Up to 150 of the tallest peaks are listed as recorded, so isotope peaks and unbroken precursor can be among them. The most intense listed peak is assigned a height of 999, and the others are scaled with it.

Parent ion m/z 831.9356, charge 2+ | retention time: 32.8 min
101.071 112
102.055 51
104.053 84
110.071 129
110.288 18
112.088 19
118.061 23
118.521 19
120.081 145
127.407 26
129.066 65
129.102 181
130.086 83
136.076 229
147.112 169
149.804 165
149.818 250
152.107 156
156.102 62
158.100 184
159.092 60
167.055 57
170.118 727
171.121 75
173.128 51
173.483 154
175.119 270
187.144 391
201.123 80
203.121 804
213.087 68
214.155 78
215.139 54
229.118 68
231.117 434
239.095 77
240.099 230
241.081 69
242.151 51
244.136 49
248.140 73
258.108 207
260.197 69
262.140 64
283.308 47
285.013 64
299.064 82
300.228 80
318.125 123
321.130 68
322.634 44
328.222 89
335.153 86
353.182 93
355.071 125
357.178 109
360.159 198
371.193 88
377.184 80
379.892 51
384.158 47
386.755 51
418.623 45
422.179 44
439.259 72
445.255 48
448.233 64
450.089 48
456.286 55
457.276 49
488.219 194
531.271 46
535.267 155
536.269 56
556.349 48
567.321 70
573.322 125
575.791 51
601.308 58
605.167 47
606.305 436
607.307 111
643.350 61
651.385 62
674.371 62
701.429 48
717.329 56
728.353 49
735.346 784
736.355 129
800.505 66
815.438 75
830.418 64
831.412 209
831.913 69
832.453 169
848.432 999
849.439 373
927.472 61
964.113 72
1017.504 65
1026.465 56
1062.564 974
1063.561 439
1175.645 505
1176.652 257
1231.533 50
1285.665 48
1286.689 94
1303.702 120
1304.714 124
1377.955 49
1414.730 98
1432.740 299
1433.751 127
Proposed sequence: MVEQLK[+86.0368]IEASLC[+57.0215]R
Estimated confidence: 90%
Calculated mass: 1661.8481 Da; Precursor mass error: +5.2 ppm; Explained intensity: 61%; Bond coverage: 11 of 12; Protein: Guanine nucleotide-binding protein G(I)/G(S)/G(O) subunit gamma-3 (Gng3, P63216); Protein's organism: Mus musculus; Observed mass: 1661.857 Da; Order not shown by the fragments: M1-V2
Assignments:
imm. Q: 101.071
imm. E: 102.055
imm. M: 104.053
imm. R-17: 112.088
SL-28 internal: 173.128
y1: 175.119
SL internal: 201.123
a2: 203.121
QL-28 internal: 214.155
VE internal: 229.118
b2: 231.117
EQ-18 internal: 240.099
QL internal: 242.151
EQ internal: 258.108
LK[+86.0368]-28 internal: 300.228
y2-17: 318.125
LK[+86.0368] internal: 328.222
y2: 335.153
EQL-18 internal: 353.182
VEQ internal: 357.178
b3: 360.159
EQL internal: 371.193
y3: 448.233
QLK[+86.0368] internal: 456.286
b4: 488.219
y4: 535.267
y4 isotope: 536.269
b5: 601.308
y5: 606.305
y5 isotope: 607.307
y10-18^2: 643.350
y6-18: 717.329
y6: 735.346
y6 isotope: 736.355
b6: 815.438
y7: 848.432
y7 isotope: 849.439
y8: 1062.564
y8 isotope: 1063.561
y9: 1175.645
y9 isotope: 1176.652
y10-17: 1286.689
y10: 1303.702
y10 isotope: 1304.714
y11-18: 1414.730
y11: 1432.740
y11 isotope: 1433.751

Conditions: The sample was taken from Mus musculus. Protease used: trypsin. Spectra from Q Exactive Plus, fragmentation method HCD.